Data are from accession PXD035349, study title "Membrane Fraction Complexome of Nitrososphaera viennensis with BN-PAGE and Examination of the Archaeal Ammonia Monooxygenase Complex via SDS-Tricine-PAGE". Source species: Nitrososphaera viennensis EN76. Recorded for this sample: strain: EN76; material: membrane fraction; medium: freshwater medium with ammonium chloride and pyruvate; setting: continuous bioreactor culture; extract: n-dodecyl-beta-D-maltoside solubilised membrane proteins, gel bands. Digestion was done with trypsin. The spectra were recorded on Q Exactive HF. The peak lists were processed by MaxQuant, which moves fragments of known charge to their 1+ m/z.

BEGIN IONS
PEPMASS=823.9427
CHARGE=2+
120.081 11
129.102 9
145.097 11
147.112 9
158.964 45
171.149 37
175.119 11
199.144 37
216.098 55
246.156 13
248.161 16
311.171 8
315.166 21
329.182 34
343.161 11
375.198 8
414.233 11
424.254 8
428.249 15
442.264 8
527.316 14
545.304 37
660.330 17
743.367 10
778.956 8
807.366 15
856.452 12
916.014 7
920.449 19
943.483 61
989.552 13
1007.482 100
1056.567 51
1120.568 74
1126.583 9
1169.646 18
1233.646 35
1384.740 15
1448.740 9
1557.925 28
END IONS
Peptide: VVSQLLSLM[Oxidation]DGLEAR [firm]
Modified residues: oxidation on M9
Calculated mass: 1645.8709 Da
Error: -0.0 ppm
Bonds covered: 11 of 14
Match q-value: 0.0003
Neutral mass: 1645.871 Da
Peak identities: 175.12: y1, 246.16: y2, 375.20: y3, 545.30: y5, 660.33: y6, 807.37: y7, 920.45: y8, 1007.48: y9, 1120.57: y10, 1233.65: y11, 1448.74: y13, 199.14: b2, 414.23: b4, 527.32: b5, 743.37: y7-CH4SO, 856.45: y8-CH4SO, 943.48: y9-CH4SO, 1056.57: y10-CH4SO, 1169.65: y11-CH4SO, 1384.74: y13-CH4SO, 171.15: a2, 216.10: internal SQ, 311.17: internal SQL-H2O, 315.17: internal VSQ, 329.18: internal SQL, 428.25: internal VSQL, 442.26: internal SQLL